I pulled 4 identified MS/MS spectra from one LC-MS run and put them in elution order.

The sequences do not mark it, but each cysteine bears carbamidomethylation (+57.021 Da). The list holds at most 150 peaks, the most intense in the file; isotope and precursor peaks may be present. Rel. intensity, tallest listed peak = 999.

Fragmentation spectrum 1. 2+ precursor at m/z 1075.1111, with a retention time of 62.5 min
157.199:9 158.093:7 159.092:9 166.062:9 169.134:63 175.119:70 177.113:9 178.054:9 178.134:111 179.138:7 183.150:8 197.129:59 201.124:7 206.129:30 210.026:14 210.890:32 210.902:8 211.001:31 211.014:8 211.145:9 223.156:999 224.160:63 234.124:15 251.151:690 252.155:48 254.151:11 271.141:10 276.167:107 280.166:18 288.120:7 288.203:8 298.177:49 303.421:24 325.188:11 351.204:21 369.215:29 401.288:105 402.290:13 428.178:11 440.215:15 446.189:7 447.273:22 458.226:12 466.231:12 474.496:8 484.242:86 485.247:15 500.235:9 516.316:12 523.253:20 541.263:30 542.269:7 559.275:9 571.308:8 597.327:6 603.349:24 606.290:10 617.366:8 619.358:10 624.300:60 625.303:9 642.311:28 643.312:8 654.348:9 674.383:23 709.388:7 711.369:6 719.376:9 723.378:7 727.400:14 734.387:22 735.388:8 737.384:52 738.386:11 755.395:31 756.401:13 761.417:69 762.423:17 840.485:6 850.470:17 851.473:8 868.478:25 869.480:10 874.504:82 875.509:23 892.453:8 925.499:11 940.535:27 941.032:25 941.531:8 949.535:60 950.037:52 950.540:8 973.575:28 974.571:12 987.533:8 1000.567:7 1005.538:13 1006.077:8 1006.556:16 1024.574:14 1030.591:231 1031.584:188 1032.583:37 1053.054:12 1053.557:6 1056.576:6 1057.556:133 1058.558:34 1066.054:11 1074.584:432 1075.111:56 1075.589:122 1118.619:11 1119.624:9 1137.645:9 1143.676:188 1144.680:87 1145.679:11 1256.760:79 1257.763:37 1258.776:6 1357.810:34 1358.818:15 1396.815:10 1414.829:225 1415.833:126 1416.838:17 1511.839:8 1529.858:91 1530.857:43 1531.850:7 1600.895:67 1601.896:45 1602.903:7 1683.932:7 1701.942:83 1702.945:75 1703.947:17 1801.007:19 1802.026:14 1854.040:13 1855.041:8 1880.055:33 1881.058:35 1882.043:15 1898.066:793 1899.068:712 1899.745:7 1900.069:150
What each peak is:
- 175.119: y1 +R
- 288.203: y2 +L
- 401.288: y3 +L
- 516.316: y4 +D
- 603.349: y5 +S
- 674.383: y6 +A
- 761.417: y7 +S
- 874.504: y8 +L
- 973.575: y9 +V
- 1030.591: y10 +G
- 1143.676: y11 +I
- 1256.760: y12 +I
- 1357.810: y13 +T
- 1414.829: y14 +G
- 1529.858: y15 +D
- 1600.895: y16 +A
- 1701.942: y17 +T
- 1801.007: y18 +V
- 1898.066: y19 +P
- 949.535: y19²⁺
- 1006.077: y20²⁺ +I
- 251.151: b2 +HI
- 447.273: b4 +PV
- 619.358: b6 +TA
- 734.387: b7 +D
- 892.453: b9 +GT
- 1005.538: b10 +I
- 1118.619: b11 +I
- 158.093: y1-NH3
- 1396.815: y14-H2O
- 1511.839: y15-H2O
- 1683.932: y17-H2O
- 1880.055: y19-H2O
- 940.535: y19-H2O²⁺
- 223.156: a2
- 169.134: internal PV-CO
- 183.150: internal IP-CO
- 197.129: internal PV
- 201.124: internal VT
- 211.145: internal IP
- 280.166: internal PVT-H2O
- 288.120: internal TAD
- 298.177: internal PVT
- 369.215: internal PVTA
- 484.242: internal PVTAD
- 541.263: internal PVTADG
- 224.160: a2 isotope
- 252.155: b2 isotope
- 402.290: y3 isotope
- 485.247: internal PVTAD isotope
- 542.269: internal PVTADG isotope
- 735.388: b7 isotope
- 762.423: y7 isotope
- 875.509: y8 isotope
- 941.032: y19-H2O²⁺ isotope
- 941.531: y19-H2O²⁺ 2nd isotope
- 950.037: y19²⁺ isotope
- 950.540: y19²⁺ 2nd isotope
- 974.571: y9 isotope
- 1119.624: b11 isotope
- 1144.680: y11 isotope
- 1145.679: y11 2nd isotope
- 1257.763: y12 isotope
- 1258.776: y12 2nd isotope
- 1358.818: y13 isotope
- 1415.833: y14 isotope
- 1416.838: y14 2nd isotope
- 1530.857: y15 isotope
- 1531.850: y15 2nd isotope
- 1601.896: y16 isotope
- 1602.903: y16 2nd isotope
- 1702.945: y17 isotope
- 1703.947: y17 2nd isotope
- 1881.058: y19-H2O isotope
- 1899.068: y19 isotope
- 1900.069: y19 2nd isotope
Interpretation: HIPVTADGTIIGVLSASDLLR with an M+1 precursor
Confidence in the match: almost certain
Not ruled out: none found

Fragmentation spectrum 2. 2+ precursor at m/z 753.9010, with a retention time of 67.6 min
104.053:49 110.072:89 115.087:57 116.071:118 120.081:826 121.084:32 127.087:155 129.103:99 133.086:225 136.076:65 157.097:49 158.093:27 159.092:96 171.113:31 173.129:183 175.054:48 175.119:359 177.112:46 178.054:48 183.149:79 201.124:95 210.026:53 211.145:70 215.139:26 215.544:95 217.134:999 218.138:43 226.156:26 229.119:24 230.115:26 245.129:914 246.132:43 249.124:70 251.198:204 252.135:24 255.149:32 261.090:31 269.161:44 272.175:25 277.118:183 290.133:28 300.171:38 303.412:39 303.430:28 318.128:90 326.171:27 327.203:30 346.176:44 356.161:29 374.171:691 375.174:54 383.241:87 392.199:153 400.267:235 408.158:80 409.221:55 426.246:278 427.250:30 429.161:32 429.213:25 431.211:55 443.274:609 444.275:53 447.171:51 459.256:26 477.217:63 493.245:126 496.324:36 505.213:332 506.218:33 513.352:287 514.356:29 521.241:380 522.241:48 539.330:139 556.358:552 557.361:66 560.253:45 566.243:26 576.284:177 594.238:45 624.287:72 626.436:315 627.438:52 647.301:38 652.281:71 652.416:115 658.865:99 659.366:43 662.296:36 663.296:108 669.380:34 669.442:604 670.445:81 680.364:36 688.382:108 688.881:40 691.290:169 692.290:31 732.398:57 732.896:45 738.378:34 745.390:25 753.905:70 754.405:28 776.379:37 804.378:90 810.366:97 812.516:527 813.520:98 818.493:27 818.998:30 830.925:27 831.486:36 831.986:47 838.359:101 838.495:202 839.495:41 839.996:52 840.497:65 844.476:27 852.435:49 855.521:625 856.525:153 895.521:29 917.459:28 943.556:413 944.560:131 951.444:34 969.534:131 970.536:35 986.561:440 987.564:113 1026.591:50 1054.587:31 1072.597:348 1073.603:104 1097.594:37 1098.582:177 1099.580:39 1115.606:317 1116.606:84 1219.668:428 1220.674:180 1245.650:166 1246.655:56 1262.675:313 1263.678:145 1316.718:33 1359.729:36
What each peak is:
- 175.119: y1 +R
- 443.274: y3 +PK[+43.0058]
- 556.358: y4 +L
- 669.442: y5 +I
- 855.521: y6 +W
- 986.561: y7 +M
- 1115.606: y8 +E
- 1262.675: y9 +F
- 1359.729: y10 +P
- 680.364: y10²⁺
- 245.129: b2 +FP
- 392.199: b3 +F
- 521.241: b4 +E
- 652.281: b5 +M
- 838.359: b6 +W
- 951.444: b7 +I
- 158.093: y1-NH3
- 426.246: y3-NH3
- 539.330: y4-NH3
- 652.416: y5-NH3
- 838.495: y6-NH3
- 969.534: y7-NH3
- 1097.594: y8-H2O
- 1098.582: y8-NH3
- 1245.650: y9-NH3
- 217.134: a2
- 493.245: a4
- 624.287: a5
- 810.366: a6
- 745.390: parent-NH3²⁺
- 753.905: parent²⁺
- 183.149: internal LP-CO
- 211.145: internal LP
- 249.124: internal FE-CO
- 261.090: internal EM
- 269.161: internal PK[+43.0058]
- 272.175: internal WI-CO
- 277.118: internal FE
- 290.133: internal MW-CO
- 300.171: internal WI
- 318.128: internal MW
- 356.161: internal PFE-H2O
- 374.171: internal PFE
- 408.158: internal FEM
- 429.161: internal EMW-H2O
- 431.211: internal MWI
- 447.171: internal EMW
- 505.213: internal PFEM
- 560.253: internal EMWI
- 594.238: internal FEMW
- 691.290: internal PFEMW
- 804.378: internal PFEMWI
- 104.053: immonium M
- 120.081: immonium F
- 159.092: immonium W
- 121.084: immonium F isotope
- 218.138: a2 isotope
- 246.132: b2 isotope
- 375.174: internal PFE isotope
- 427.250: y3-NH3 isotope
- 444.275: y3 isotope
- 506.218: internal PFEM isotope
- 522.241: b4 isotope
- 557.361: y4 isotope
- 670.445: y5 isotope
- 692.290: internal PFEMW isotope
- 754.405: parent²⁺ isotope
- 839.495: y6-NH3 isotope
- 856.525: y6 isotope
- 970.536: y7-NH3 isotope
- 987.564: y7 isotope
- 1099.580: y8-NH3 isotope
- 1116.606: y8 isotope
- 1246.655: y9-NH3 isotope
- 1263.678: y9 isotope
Interpretation: FPFEMWILPK[+43.0058]R
Confidence in the match: highly likely
Not ruled out: none found

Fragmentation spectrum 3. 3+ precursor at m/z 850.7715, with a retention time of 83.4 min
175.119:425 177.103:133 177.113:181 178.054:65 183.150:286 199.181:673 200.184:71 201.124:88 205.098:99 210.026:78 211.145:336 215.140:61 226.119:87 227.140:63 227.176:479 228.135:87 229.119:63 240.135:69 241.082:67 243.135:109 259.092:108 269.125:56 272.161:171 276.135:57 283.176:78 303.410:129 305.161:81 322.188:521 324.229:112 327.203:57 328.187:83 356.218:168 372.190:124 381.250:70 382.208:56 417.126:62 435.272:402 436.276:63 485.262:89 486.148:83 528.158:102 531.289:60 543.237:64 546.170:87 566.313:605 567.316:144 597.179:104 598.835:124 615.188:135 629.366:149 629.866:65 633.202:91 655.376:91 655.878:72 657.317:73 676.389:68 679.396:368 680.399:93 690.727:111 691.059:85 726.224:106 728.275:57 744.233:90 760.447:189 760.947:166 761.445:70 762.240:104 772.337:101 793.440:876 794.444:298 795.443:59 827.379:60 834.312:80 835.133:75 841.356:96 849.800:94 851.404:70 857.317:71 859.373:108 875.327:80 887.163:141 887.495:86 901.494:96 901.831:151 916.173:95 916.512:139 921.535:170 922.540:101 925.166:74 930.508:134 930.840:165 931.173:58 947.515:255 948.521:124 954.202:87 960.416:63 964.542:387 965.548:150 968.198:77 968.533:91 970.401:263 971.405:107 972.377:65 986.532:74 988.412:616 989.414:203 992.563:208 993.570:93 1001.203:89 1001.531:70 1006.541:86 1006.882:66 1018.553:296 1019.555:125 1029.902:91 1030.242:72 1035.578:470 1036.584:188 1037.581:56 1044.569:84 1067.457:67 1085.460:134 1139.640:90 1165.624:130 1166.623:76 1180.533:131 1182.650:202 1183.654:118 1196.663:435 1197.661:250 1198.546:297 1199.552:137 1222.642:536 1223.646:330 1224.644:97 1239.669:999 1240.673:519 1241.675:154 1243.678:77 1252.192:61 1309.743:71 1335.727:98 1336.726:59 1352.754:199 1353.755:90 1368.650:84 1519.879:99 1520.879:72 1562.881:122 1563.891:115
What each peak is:
- 175.119: y1 +R
- 322.188: y2 +F
- 435.272: y3 +I
- 566.313: y4 +M
- 679.396: y5 +L
- 793.440: y6 +N
- 964.542: y7 +K[+43.0058]
- 1035.578: y8 +A
- 1182.650: y9 +F
- 1239.669: y10 +G
- 1352.754: y11 +I
- 1562.881: y13 +PL
- 227.176: b2 +LL
- 356.218: b3 +E
- 485.262: b4 +E
- 772.337: b7 +GDD
- 859.373: b8 +S
- 988.412: b9 +E
- 1085.460: b10 +P
- 1198.546: b11 +L
- 1368.650: b13 +IG
- 305.161: y2-NH3
- 1018.553: y8-NH3
- 1165.624: y9-NH3
- 1222.642: y10-NH3
- 1335.727: y11-NH3
- 841.356: b8-H2O
- 970.401: b9-H2O
- 1067.457: b10-H2O
- 1180.533: b11-H2O
- 199.181: a2
- 960.416: a9
- 177.103: internal GF-CO
- 183.150: internal PL-CO
- 205.098: internal GF
- 211.145: internal PL
- 215.140: internal LE-CO
- 228.135: internal NL
- 241.082: internal EE-H2O
- 243.135: internal LE
- 259.092: internal EE
- 276.135: internal GFA
- 324.229: internal PLI
- 381.250: internal PLIG
- 417.126: internal EGDD
- 200.184: a2 isotope
- 436.276: y3 isotope
- 567.316: y4 isotope
- 680.399: y5 isotope
- 794.444: y6 isotope
- 795.443: y6 2nd isotope
- 965.548: y7 isotope
- 971.405: b9-H2O isotope
- 989.414: b9 isotope
- 1019.555: y8-NH3 isotope
- 1036.584: y8 isotope
- 1037.581: y8 2nd isotope
- 1166.623: y9-NH3 isotope
- 1183.654: y9 isotope
- 1199.552: b11 isotope
- 1223.646: y10-NH3 isotope
- 1224.644: y10-NH3 2nd isotope
- 1240.673: y10 isotope
- 1241.675: y10 2nd isotope
- 1336.726: y11-NH3 isotope
- 1353.755: y11 isotope
- 1563.891: y13 isotope
Interpretation: LLEEGDDSEPLIGFAK[+43.0058]NLMIFR
Confidence in the match: highly likely
Not ruled out: none found

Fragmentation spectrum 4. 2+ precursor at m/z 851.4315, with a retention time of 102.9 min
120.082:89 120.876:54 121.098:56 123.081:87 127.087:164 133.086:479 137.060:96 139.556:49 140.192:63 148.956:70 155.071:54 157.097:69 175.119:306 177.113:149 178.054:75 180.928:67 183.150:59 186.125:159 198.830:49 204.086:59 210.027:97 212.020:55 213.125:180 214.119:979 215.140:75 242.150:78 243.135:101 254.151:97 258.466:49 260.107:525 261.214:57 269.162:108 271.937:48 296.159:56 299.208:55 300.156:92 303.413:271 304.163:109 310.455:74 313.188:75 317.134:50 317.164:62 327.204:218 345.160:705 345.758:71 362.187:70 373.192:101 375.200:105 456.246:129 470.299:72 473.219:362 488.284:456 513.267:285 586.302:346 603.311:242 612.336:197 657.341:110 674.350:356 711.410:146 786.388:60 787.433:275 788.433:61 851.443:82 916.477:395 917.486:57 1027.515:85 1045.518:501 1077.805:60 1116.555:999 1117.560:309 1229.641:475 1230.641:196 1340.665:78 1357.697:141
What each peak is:
- 175.119: y1 +R
- 304.163: y2 +E
- 375.200: y3 +A
- 488.284: y4 +L
- 603.311: y5 +D
- 674.350: y6 +A
- 787.433: y7 +I
- 916.477: y8 +E
- 1045.518: y9 +E
- 1116.555: y10 +A
- 1229.641: y11 +L
- 1357.697: y12 +Q
- 214.119: b2 +[+43.0058]-GL
- 345.160: b3 +M
- 473.219: b4 +Q
- 586.302: b5 +L
- 657.341: b6 +A
- 786.388: b7 +E
- 1027.515: y9-H2O
- 1340.665: y12-NH3
- 186.125: a2
- 317.164: a3
- 215.140: internal EI-CO
- 242.150: internal QL
- 243.135: internal EI
- 260.107: internal MQ
- 300.156: internal IAD
- 313.188: internal QLA
- 373.192: internal LMQ
- 788.433: y7 isotope
- 917.486: y8 isotope
- 1117.560: y10 isotope
- 1230.641: y11 isotope
Interpretation: [+43.0058]-GLMQLAEEIADLAER
Confidence in the match: highly likely
Not ruled out: none found

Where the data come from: In terms of species, the sample is from Candidatus Nitrospira inopinata. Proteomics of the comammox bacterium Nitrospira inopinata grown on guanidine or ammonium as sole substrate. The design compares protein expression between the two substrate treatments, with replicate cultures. Peptides were produced with trypsin as the protease. Fragmentation by HCD; spectra measured on Q Exactive HF.